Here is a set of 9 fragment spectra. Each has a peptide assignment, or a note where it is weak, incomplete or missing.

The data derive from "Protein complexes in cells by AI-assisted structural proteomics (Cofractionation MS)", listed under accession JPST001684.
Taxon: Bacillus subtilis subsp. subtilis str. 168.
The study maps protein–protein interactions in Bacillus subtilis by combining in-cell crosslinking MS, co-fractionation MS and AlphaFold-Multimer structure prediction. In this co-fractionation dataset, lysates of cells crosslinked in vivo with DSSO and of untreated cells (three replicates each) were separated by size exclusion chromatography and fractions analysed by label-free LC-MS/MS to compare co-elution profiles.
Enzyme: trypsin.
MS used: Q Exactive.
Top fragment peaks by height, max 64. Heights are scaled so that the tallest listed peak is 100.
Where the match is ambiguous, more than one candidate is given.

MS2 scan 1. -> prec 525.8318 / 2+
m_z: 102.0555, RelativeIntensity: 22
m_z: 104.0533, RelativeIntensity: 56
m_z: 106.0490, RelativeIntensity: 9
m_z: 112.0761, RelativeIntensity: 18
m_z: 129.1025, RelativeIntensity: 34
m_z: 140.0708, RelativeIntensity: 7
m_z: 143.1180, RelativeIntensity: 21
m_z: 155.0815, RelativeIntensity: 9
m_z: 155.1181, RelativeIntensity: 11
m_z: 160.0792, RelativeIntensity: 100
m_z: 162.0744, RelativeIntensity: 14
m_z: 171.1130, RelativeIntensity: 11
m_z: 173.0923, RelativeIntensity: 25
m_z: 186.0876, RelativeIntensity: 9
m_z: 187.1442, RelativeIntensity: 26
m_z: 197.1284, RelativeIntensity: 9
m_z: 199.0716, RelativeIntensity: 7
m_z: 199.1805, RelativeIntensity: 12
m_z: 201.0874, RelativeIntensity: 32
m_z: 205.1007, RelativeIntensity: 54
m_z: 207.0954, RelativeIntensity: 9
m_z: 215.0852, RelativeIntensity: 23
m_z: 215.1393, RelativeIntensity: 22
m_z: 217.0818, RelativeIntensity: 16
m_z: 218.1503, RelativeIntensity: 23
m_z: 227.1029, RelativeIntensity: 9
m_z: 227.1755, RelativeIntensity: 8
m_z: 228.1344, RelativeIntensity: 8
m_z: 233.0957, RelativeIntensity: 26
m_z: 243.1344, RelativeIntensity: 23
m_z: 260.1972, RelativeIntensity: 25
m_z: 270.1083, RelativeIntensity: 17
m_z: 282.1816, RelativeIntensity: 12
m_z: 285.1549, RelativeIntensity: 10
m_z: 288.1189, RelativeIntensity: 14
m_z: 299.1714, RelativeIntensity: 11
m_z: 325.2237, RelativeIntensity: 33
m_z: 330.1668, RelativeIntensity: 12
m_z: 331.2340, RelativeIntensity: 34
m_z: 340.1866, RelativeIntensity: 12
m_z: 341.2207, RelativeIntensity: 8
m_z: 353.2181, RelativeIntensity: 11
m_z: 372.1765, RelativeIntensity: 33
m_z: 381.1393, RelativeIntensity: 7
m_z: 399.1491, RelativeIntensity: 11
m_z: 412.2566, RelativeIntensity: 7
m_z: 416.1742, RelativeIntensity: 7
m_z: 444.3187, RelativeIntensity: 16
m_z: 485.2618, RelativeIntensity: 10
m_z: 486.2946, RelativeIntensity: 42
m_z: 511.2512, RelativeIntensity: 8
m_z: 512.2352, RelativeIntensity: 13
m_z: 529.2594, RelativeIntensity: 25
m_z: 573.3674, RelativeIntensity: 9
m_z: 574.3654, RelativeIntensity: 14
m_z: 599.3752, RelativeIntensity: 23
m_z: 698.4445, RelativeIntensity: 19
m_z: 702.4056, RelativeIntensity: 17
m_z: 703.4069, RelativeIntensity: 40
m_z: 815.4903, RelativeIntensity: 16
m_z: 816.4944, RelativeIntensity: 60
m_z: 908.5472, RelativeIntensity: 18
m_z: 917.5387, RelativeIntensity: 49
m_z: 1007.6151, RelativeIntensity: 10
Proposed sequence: AVS(-18.01)LVLPELK 0.40
Fragment assignments: [(102.0555, "Imm-E"), (129.1025, "y1-H2O"), (143.1180, "a2"), (171.1130, "b2"), (260.1972, "y2"), (325.2237, "a4"), (353.2181, "b4"), (486.2946, "y4"), (599.3752, "y5"), (698.4445, "y6")]

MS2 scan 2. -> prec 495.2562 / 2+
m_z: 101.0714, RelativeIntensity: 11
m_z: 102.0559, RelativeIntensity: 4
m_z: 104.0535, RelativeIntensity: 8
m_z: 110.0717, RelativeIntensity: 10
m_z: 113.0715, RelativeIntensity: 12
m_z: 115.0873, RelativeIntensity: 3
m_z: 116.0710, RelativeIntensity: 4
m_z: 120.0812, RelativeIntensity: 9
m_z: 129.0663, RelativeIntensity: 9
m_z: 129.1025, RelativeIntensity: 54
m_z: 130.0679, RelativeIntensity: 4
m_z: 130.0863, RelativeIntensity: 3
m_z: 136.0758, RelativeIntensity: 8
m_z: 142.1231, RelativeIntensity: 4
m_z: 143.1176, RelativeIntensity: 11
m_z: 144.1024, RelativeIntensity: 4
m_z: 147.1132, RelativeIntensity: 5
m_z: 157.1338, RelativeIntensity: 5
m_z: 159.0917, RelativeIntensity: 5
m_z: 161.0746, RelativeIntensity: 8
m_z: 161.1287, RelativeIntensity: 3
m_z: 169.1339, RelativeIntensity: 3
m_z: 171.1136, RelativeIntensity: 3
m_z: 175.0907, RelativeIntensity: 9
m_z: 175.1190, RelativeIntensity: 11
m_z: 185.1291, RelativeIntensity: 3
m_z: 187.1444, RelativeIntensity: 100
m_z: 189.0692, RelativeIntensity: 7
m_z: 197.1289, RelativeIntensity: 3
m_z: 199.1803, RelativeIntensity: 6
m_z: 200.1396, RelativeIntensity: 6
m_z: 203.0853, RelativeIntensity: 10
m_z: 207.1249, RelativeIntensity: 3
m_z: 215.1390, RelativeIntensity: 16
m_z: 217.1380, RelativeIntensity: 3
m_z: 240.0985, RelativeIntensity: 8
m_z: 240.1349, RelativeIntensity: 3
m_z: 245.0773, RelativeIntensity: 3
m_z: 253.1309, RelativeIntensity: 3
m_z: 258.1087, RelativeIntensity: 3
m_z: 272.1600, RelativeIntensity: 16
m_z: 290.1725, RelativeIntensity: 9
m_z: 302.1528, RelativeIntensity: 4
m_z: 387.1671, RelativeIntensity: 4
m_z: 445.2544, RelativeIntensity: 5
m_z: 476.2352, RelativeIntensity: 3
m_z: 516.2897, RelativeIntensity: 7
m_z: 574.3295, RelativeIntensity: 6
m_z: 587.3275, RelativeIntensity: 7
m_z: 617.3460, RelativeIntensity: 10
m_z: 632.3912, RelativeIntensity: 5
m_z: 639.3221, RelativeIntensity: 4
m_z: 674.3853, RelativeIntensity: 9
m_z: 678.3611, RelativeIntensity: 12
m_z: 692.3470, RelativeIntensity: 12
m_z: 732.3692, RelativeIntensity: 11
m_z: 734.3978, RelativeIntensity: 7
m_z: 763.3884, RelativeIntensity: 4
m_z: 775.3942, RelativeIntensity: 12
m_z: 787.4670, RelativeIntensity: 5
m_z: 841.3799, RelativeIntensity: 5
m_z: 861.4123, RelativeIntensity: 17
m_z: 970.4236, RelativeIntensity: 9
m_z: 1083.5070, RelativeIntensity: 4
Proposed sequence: KEDWIE(+14.02)R 0.35
Fragment assignments: [(102.0559, "Imm-E"), (159.0917, "Imm-W"), (175.1190, "y1"), (240.1349, "b2-H2O"), (617.3460, "y4"), (732.3692, "y5"), (861.4123, "y6")]

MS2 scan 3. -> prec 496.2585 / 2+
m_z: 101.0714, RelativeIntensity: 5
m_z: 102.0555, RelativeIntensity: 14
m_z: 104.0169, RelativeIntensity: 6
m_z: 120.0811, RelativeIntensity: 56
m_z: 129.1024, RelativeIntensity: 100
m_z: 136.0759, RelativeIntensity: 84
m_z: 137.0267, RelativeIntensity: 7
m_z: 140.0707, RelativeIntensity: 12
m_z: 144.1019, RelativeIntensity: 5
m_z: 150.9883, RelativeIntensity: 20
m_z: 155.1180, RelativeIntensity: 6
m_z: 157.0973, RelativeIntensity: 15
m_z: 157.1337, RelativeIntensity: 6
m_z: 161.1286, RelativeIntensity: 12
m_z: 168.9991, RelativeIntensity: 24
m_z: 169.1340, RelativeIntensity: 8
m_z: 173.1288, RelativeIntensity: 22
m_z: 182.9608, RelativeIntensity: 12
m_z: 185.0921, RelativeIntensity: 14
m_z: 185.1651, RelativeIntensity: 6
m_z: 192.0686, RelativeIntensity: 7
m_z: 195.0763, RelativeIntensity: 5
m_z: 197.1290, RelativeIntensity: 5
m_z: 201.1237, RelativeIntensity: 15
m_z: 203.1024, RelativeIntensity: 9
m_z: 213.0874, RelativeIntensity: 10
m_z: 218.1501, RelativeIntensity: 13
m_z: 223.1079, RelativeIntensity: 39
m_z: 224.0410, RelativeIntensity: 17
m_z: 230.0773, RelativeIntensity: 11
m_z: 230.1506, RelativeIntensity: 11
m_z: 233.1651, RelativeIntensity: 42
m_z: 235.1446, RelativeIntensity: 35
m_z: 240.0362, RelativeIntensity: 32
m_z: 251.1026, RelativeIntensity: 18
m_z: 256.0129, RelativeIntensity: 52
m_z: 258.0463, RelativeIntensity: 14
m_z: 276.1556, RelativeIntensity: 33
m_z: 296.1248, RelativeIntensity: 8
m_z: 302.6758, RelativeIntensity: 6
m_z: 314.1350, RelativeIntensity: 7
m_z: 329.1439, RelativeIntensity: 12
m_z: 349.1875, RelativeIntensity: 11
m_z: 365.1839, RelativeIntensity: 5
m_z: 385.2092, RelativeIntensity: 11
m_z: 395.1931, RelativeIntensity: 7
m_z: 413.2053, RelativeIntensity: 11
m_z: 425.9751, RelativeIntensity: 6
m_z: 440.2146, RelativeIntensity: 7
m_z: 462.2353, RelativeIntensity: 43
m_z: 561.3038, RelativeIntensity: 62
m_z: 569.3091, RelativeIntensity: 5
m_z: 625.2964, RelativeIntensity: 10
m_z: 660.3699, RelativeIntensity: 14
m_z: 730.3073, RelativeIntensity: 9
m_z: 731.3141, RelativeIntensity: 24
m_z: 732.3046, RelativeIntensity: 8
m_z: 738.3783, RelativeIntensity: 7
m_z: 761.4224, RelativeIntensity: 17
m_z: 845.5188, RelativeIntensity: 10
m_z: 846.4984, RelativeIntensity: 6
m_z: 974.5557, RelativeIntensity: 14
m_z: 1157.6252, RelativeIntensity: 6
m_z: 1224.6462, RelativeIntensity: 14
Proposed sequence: none found

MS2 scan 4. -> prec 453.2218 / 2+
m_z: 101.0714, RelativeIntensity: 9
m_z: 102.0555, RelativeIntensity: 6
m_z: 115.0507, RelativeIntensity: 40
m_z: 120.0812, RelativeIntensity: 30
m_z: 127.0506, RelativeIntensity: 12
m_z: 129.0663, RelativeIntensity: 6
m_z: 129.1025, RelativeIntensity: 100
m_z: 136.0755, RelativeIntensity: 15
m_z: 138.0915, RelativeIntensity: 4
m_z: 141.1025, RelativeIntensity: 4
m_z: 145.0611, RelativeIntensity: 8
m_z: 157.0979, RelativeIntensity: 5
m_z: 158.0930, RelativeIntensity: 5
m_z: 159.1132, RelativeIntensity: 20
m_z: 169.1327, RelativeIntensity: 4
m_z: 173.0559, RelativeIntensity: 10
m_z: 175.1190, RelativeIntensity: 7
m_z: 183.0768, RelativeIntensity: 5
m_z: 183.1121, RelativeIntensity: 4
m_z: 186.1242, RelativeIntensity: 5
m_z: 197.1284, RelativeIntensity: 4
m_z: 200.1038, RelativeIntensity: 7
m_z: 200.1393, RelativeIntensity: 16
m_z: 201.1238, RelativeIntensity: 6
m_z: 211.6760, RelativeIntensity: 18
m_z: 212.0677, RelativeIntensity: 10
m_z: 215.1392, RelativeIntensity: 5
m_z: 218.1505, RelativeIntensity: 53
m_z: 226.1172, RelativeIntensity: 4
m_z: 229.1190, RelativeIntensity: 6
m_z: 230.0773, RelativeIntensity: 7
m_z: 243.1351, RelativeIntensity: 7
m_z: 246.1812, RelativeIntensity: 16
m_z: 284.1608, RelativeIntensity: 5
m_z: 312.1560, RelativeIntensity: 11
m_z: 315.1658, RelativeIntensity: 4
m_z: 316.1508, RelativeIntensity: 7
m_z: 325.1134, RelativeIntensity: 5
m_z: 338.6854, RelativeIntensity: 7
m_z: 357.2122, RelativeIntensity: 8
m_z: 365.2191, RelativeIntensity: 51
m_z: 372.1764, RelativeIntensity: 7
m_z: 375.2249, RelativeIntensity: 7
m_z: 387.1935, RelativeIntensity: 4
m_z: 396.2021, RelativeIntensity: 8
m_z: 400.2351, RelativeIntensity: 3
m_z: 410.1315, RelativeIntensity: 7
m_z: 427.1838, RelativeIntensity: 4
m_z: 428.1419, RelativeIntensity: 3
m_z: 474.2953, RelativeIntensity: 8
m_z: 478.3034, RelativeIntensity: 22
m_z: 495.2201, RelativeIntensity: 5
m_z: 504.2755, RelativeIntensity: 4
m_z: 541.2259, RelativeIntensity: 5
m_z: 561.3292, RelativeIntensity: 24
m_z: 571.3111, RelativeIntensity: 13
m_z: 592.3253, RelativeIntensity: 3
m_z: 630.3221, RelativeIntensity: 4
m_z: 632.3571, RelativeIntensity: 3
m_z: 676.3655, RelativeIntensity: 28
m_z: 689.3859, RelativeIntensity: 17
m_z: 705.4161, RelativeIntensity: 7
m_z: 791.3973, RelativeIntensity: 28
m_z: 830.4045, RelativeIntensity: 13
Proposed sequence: GGDDT(-18.01)LFAK 0.45; alternatively GGDD(-18.01)TLFAK 0.40
Organism: Bacillus subtilis
Fragment assignments for the first candidate: [(115.0507, "b2"), (120.0812, "Imm-F"), (129.1025, "y1-H2O"), (145.0611, "int. GD-CO"), (169.1327, "int. T(-18.01)L-CO"), (173.0559, "int. GD"), (197.1284, "int. T(-18.01)L"), (200.1393, "y2-H2O"), (201.1238, "y2-NH3"), (212.0677, "b3-H2O"), (218.1505, "y2"), (230.0773, "b3"), (312.1560, "int. DT(-18.01)L"), (338.6854, "y6++"), (365.2191, "y3"), (387.1935, "y7-H2O++"), (396.2021, "y7++"), (410.1315, "b5-H2O"), (427.1838, "int. DDT(-18.01)L"), (428.1419, "b5"), (478.3034, "y4"), (541.2259, "b6"), (676.3655, "y6"), (791.3973, "y7"), (830.4045, "y8-H2O")]

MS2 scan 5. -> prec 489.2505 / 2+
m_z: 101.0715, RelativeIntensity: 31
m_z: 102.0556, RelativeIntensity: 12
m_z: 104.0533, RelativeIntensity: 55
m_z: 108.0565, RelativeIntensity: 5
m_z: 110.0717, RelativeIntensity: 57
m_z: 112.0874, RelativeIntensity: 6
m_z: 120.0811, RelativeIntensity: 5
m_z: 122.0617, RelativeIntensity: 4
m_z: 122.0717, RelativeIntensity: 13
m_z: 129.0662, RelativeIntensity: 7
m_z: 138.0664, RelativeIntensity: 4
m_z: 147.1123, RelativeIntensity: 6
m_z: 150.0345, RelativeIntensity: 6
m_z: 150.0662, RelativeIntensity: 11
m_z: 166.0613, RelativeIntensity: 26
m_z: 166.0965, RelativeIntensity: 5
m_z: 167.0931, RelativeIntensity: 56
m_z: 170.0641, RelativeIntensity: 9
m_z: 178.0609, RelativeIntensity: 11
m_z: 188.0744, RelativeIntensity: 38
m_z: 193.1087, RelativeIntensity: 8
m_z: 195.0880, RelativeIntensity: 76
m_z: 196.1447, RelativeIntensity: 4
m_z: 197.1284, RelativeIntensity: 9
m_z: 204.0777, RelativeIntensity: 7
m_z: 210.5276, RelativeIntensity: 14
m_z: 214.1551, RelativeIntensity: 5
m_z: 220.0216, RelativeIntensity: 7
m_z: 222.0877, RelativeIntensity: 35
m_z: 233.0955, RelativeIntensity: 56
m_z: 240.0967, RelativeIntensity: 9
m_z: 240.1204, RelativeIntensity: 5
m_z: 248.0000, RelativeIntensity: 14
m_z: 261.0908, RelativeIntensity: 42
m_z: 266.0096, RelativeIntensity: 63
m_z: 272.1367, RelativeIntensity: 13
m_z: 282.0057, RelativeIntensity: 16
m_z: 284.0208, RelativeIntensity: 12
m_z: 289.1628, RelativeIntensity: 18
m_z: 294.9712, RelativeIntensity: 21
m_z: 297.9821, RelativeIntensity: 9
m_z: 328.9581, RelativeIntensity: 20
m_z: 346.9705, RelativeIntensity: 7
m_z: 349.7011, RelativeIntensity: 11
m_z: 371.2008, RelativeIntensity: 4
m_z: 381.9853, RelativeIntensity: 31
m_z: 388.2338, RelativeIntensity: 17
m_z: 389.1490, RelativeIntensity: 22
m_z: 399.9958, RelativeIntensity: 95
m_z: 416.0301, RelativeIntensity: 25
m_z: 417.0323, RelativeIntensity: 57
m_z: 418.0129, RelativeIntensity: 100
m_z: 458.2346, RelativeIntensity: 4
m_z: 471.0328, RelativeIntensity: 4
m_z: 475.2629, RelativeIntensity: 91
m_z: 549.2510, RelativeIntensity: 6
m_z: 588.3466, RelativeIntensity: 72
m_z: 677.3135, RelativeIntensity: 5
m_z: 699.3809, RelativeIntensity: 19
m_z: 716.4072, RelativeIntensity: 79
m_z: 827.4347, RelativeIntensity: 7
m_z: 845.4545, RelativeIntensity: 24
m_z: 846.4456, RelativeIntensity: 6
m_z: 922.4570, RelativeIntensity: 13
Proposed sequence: MEQLSVNR selected as M+1 0.99
Matched intensity: 38%
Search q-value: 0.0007
Organism: Bacillus subtilis
Fragment assignments: [(101.0715, "Imm-Q"), (102.0556, "Imm-E"), (104.0533, "Imm-M"), (112.0874, "Imm-R-NH3"), (233.0955, "a2"), (261.0908, "b2"), (272.1367, "y2-NH3"), (289.1628, "y2"), (349.7011, "y6-H2O++"), (371.2008, "y3-NH3"), (388.2338, "y3"), (389.1490, "b3"), (458.2346, "y4-NH3"), (475.2629, "y4"), (588.3466, "y5"), (699.3809, "y6-NH3"), (716.4072, "y6"), (827.4347, "y7-H2O"), (845.4545, "y7")]

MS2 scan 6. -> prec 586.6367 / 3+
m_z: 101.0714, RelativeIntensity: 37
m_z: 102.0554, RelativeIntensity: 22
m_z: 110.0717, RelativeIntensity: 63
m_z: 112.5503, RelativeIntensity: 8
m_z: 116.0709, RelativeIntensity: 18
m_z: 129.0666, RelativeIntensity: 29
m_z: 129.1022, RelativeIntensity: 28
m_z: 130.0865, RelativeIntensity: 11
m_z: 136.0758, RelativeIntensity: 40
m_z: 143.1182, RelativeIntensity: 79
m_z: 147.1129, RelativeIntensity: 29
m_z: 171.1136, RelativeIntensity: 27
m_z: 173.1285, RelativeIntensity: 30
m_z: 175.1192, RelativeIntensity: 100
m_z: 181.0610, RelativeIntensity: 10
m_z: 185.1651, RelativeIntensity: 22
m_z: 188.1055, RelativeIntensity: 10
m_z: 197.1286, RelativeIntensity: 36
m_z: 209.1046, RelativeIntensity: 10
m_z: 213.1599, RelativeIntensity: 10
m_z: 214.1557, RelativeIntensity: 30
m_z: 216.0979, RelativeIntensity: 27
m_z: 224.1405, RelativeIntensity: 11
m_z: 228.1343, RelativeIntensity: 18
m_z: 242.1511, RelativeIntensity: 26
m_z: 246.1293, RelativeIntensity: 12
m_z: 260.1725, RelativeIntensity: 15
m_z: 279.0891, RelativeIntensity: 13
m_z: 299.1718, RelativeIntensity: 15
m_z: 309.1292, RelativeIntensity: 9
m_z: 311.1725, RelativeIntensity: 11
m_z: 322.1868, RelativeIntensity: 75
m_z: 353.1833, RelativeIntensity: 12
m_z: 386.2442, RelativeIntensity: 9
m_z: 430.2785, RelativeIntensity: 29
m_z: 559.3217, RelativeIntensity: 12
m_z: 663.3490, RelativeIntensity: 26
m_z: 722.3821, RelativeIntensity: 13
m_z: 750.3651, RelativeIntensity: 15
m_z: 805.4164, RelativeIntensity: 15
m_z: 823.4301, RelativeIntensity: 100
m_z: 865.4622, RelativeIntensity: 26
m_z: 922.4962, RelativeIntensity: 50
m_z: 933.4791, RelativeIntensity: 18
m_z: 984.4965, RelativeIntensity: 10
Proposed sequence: AGLNTANGHVTYEAVAR(+14.02) 0.40; alternatively AGLNTANGHVTYE(+14.02)AVAR 0.25
Fragment assignments for the first candidate: [(101.0714, "a2"), (102.0554, "Imm-E"), (110.0717, "Imm-H"), (129.0666, "b2"), (136.0758, "Imm-Y"), (143.1182, "int. GL-CO"), (171.1136, "int. GL"), (188.1055, "int. NT-CO"), (214.1557, "a3"), (216.0979, "int. NT"), (224.1405, "b3-H2O"), (228.1343, "int. LN"), (242.1511, "b3"), (260.1725, "y2"), (309.1292, "int. NGH"), (353.1833, "y6-NH3++"), (430.2785, "y4"), (559.3217, "y5"), (722.3821, "y6"), (750.3651, "y14-NH3++"), (805.4164, "y7-H2O"), (823.4301, "y7"), (922.4962, "y8")]

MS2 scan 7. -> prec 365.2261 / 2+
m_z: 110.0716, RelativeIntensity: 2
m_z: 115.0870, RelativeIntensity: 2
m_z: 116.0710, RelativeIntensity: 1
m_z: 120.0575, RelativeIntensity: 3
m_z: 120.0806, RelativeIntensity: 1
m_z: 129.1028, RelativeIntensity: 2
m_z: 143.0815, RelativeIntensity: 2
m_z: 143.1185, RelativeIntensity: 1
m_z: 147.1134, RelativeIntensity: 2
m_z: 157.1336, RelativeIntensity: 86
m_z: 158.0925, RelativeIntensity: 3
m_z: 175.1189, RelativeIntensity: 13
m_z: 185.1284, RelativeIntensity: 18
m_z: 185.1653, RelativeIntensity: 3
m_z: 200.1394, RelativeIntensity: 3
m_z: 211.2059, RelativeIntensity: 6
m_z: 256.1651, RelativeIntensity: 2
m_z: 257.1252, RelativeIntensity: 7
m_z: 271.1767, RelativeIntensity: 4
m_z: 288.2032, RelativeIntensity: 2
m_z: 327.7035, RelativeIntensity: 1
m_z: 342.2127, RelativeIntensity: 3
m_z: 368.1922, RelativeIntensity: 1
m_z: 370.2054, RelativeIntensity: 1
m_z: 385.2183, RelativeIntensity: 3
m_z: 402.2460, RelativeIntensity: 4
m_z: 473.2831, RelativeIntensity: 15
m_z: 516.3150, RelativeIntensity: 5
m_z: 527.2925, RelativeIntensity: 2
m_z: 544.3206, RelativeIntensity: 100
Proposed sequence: ALAQGIR selected as M+1 0.85
Matched intensity: 85%
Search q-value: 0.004
Organism: Bacillus subtilis
Fragment assignments: [(157.1336, "a2"), (158.0925, "y1-NH3"), (175.1189, "y1"), (185.1284, "b2"), (256.1651, "b3"), (257.1252, "int. AQG"), (271.1767, "y2-NH3"), (288.2032, "y2"), (370.2054, "int. LAQG"), (473.2831, "y4"), (527.2925, "y5-NH3"), (544.3206, "y5")]

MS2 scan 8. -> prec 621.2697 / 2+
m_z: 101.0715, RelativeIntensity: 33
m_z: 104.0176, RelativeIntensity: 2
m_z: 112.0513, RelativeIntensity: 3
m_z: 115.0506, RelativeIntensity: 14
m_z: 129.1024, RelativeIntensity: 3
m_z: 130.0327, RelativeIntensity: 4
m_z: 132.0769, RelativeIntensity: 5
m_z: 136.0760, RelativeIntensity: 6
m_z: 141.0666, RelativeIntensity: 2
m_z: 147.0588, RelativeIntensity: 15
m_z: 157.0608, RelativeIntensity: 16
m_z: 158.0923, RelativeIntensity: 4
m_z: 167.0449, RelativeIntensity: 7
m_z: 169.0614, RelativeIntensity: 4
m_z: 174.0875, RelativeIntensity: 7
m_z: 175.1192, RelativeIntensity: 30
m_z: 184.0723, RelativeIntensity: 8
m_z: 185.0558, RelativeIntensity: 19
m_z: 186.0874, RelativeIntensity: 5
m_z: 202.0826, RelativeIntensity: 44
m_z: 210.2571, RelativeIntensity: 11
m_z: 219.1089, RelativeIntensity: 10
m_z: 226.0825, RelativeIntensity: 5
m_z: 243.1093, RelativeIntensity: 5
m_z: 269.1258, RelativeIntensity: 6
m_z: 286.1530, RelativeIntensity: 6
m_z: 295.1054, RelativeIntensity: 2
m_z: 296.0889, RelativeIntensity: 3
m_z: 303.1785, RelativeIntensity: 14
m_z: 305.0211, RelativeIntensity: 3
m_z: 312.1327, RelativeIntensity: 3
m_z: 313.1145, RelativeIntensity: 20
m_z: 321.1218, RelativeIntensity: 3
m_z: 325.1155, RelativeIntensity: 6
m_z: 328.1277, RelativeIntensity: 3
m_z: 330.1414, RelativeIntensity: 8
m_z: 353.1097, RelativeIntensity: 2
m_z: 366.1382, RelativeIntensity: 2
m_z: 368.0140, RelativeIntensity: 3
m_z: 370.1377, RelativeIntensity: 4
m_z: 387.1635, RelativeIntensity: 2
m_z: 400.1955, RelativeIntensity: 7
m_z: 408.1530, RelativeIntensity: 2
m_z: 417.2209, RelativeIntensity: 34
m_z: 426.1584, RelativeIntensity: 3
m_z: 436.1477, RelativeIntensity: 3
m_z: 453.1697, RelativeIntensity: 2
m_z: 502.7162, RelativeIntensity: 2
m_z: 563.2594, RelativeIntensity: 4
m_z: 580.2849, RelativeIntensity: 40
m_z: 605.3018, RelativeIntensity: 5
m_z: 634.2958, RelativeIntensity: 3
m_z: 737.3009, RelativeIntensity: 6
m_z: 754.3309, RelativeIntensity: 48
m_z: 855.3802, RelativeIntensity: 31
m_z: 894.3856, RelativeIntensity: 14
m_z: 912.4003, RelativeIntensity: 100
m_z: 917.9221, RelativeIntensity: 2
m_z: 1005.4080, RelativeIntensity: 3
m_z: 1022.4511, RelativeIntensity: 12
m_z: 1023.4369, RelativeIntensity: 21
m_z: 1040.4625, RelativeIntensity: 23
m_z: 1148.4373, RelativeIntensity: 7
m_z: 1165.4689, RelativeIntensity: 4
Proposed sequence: SNQGTC[+71.0371]YNQR 0.90
Organism: Bacillus subtilis
Fragment assignments: [(101.0715, "Imm-Q"), (136.0760, "Imm-Y"), (158.0923, "y1-NH3"), (174.0875, "a2"), (175.1192, "y1"), (184.0723, "b2-H2O"), (185.0558, "b2-NH3"), (186.0874, "int. QG"), (202.0826, "b2"), (243.1093, "int. NQ"), (286.1530, "y2-NH3"), (303.1785, "y2"), (312.1327, "b3-H2O"), (313.1145, "b3-NH3"), (330.1414, "b3"), (370.1377, "b4-NH3"), (387.1635, "b4"), (400.1955, "y3-NH3"), (417.2209, "y3"), (563.2594, "y4-NH3"), (580.2849, "y4"), (737.3009, "y5-NH3"), (754.3309, "y5"), (855.3802, "y6"), (894.3856, "y7-H2O"), (912.4003, "y7"), (1022.4511, "y8-H2O"), (1023.4369, "y8-NH3"), (1040.4625, "y8")]

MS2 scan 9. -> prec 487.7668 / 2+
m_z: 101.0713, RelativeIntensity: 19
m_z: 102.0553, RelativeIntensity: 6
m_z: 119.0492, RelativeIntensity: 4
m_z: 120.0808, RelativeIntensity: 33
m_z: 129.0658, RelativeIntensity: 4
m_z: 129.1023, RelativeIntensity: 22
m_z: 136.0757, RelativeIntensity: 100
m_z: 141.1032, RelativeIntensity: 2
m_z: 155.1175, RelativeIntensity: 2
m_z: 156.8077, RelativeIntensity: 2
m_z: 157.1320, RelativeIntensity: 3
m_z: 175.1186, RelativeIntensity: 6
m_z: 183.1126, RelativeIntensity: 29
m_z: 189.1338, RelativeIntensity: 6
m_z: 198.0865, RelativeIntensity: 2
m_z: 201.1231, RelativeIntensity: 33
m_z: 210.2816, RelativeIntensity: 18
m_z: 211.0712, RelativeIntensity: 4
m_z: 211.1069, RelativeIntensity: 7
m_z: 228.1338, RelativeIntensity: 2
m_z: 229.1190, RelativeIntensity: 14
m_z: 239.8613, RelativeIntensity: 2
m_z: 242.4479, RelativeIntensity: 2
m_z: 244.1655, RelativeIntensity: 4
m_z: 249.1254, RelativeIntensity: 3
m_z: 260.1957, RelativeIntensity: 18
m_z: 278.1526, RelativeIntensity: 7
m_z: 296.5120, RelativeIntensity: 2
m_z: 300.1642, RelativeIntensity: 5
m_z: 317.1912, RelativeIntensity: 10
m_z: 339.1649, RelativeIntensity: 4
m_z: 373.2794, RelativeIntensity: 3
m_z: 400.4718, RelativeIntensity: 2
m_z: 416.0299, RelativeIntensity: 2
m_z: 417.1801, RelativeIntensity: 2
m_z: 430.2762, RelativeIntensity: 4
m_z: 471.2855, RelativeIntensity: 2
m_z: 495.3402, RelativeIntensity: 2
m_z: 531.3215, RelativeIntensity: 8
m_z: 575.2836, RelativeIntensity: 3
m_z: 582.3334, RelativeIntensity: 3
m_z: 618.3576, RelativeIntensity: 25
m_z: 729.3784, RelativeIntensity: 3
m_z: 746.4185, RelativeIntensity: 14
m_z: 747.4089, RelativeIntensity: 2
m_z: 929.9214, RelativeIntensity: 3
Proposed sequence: EVQSTLQR(+14.02) 0.90
Matched intensity: 35%
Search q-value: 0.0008
Organism: Bacillus subtilis
Fragment assignments: [(101.0713, "Imm-Q"), (102.0553, "a1"), (189.1338, "y1"), (201.1231, "a2"), (211.1069, "b2-H2O"), (229.1190, "b2"), (300.1642, "y2-NH3"), (317.1912, "y2"), (339.1649, "b3-H2O"), (430.2762, "y3"), (531.3215, "y4"), (618.3576, "y5"), (729.3784, "y6-NH3"), (746.4185, "y6")]